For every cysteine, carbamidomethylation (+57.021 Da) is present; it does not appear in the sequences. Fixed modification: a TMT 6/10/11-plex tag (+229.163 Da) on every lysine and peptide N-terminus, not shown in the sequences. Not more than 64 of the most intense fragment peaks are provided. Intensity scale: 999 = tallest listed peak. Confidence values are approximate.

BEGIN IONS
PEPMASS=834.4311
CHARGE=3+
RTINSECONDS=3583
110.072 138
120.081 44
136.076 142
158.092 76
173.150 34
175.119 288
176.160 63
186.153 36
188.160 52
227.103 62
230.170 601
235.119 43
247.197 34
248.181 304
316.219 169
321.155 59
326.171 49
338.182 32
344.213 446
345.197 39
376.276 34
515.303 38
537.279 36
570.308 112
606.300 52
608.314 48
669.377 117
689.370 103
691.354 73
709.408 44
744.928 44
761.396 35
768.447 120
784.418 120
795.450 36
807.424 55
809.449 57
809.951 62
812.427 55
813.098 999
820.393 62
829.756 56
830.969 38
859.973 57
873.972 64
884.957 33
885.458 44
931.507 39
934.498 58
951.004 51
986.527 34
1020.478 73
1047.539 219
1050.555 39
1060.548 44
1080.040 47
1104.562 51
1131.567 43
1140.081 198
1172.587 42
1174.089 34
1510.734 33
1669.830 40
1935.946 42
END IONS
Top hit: NPEVVYEKAEEM(ox)AAQYR 99%
Chemical formula: C104[13C]8H175N25[15N]2O35S
Monoisotopic mass: 2500.2674 Da
Intensity explained: 61%
Backbone bonds with an ion: 14 of 16
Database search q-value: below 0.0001
From protein: Small ribosomal subunit protein bS1 (rpsA, P46228)
Position in protein: 277-293
Organism: Synechococcus sp.
Fragment matches: 813.10 p-CH4SO+++, 230.17 intact tag, 344.21 b1, 175.12 y1, 316.22 a1, 136.08 Imm-Y, 768.45 b5, 669.38 b4, 570.31 b3, 158.09 y1-NH3, 691.35 y6-CH4SO, 1020.48 y9-CH4SO, 873.97 b11++, 820.39 y7-CH4SO, 809.95 b10++ isotope, 321.16 y2-NH3, 809.45 b10++, 326.17 internal PEV, 608.31 y5, 1060.55 b7, 744.93 b9++, 709.41 b8++, 1669.83 y12-CH4SO, 931.51 b6, 537.28 y4, 338.18 y2

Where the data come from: The biological source of the sample is Synechococcus elongatus PCC 7942 = FACHB-805. Conditions of this sample: strain: PCC 7942; method: TMT labelling, nanoLC-MS/MS Q Exactive HF-X, HCD DDA; mixed conditions: uninduced, 2 h induced, 4 h induced degron system (3 replicates each). The sample was digested using trypsin.